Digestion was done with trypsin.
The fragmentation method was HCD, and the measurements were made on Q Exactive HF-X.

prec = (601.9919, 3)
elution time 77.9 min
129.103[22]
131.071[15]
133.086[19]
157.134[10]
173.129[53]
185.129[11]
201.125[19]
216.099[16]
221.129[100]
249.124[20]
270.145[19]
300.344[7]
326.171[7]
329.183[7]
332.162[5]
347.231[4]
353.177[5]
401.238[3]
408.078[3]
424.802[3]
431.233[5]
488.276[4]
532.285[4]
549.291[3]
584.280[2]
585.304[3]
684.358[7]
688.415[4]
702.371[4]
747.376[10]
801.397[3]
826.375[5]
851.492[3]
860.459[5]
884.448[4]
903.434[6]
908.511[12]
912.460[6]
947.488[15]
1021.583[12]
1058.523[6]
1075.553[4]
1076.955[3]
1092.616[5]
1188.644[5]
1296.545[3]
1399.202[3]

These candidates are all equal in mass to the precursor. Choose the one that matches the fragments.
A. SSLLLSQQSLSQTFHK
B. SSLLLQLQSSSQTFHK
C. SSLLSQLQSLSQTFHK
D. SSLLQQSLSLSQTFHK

Option C: SSLLSQLQSLSQTFHK.

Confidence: 0.99
Assignments:
129.103,y1-H2O
270.145,b3-H2O
401.238,b4
431.233,y3
488.276,b5
532.285,y4
702.371,y12++
747.376,y6
860.459,y7
947.488,y8
1058.523,y9-NH3
1075.553,y9
1188.644,y10